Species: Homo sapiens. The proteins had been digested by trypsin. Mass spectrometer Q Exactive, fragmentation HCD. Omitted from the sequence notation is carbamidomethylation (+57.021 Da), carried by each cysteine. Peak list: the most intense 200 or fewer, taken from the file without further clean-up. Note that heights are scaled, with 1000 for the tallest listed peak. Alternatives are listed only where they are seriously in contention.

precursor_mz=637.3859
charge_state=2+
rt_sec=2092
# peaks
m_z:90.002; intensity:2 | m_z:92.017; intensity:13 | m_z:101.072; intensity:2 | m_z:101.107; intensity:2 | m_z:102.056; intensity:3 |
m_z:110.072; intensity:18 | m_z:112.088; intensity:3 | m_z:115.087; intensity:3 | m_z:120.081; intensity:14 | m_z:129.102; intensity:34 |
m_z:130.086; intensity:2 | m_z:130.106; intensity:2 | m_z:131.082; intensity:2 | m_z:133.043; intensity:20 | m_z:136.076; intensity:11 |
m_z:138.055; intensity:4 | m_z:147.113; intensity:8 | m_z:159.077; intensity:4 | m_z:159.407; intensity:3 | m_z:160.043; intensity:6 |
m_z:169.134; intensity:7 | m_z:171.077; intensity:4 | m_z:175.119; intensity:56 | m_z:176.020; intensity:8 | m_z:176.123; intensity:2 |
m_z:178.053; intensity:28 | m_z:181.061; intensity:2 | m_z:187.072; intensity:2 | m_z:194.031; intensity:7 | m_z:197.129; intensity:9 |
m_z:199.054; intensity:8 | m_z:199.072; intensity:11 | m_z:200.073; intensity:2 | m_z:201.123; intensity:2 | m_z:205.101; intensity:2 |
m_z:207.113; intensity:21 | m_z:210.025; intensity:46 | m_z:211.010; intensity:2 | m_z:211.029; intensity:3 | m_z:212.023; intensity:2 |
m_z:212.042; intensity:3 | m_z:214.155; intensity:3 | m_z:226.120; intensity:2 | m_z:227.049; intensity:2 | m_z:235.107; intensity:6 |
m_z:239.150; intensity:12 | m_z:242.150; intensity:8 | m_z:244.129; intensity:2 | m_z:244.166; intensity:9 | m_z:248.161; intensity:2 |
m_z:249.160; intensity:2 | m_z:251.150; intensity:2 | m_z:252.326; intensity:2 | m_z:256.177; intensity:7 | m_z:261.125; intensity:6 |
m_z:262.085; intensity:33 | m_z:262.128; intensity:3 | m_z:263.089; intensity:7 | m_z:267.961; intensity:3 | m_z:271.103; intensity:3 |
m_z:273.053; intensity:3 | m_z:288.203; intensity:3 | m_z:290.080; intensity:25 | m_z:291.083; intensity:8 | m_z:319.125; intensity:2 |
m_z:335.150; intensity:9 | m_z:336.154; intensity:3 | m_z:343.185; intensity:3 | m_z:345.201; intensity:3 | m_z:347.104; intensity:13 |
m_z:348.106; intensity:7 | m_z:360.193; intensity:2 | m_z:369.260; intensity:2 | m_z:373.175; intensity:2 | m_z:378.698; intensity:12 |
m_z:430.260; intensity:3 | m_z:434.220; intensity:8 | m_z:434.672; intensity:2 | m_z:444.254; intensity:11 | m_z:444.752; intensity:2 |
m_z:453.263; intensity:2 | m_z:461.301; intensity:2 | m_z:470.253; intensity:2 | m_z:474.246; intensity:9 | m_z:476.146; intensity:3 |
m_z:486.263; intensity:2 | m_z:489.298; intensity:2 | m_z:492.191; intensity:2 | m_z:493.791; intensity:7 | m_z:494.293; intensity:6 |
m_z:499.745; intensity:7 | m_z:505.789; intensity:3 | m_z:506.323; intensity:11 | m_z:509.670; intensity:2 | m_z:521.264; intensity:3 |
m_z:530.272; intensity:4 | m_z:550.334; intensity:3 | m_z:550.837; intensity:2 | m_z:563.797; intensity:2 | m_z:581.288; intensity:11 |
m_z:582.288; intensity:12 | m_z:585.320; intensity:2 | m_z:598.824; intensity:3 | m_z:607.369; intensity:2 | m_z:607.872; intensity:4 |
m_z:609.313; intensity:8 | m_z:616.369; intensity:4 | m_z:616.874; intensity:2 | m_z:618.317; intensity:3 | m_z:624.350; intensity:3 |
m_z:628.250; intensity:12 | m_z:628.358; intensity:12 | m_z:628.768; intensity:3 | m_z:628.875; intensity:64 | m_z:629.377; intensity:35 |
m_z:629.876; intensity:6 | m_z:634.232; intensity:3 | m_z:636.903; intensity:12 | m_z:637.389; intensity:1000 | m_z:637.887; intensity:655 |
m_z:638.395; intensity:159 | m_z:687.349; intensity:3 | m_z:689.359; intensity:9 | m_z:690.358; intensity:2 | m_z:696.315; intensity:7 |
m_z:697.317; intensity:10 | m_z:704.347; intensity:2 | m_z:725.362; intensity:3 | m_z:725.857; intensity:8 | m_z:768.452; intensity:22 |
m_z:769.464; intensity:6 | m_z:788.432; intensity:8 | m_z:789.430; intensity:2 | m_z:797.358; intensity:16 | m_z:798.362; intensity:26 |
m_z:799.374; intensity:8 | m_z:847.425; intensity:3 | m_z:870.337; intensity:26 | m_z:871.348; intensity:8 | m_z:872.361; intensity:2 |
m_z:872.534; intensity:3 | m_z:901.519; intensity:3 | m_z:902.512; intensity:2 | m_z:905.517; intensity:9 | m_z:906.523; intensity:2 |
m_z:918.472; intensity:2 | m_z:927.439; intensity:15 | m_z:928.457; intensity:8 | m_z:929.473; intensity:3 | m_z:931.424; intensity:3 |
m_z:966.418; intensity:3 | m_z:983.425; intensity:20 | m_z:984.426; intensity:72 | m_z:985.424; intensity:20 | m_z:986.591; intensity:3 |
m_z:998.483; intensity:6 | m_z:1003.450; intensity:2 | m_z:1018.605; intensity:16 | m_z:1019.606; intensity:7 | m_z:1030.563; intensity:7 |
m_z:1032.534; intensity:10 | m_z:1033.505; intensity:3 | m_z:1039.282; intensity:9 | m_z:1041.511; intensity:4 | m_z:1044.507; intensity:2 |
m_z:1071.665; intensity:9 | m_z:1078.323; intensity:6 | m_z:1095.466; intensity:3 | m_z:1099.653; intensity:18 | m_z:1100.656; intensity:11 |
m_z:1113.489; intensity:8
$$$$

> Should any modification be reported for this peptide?
None to report.

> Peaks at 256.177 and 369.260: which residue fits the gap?
Measured gap 113.083 versus residue mass 113.084: a match to leucine or isoleucine (L/I).

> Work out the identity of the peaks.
[(175.119, "y(1) +R"), (288.203, "y(2) +I"), (768.452, "y(6)"), (905.517, "y(7) +H"), (453.263, "y(7)(2+)"), (1018.605, "y(8) +L"), (256.177, "b(2) +VR"), (369.260, "b(3) +L"), (506.323, "b(4) +H"), (444.254, "b(7)(2+) +PFH"), (493.791, "b(8)(2+) +V"), (1099.653, "b(9) +I"), (550.334, "b(9)(2+)"), (239.150, "b(2)-NH3"), (489.298, "b(4)-NH3"), (1071.665, "a(9)"), (628.875, "precursor-NH3(2+)"), (637.389, "precursor(2+)"), (110.072, "H immonium"), (112.088, "R-NH3 immonium"), (120.081, "F immonium"), (176.123, "y(1) M+1"), (444.752, "b(7)(2+) M+1"), (494.293, "b(8)(2+) M+1"), (550.837, "b(9)(2+) M+1"), (629.377, "precursor-NH3(2+) M+1"), (629.876, "precursor-NH3(2+) M+2"), (637.887, "precursor(2+) M+1"), (638.395, "precursor(2+) M+2"), (906.523, "y(7) M+1"), (1019.606, "y(8) M+1"), (1100.656, "b(9) M+1")]

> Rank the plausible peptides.
- VRLHPFHVIR | near certain, 98%

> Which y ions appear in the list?
y1, y2, y6, y7 and y8.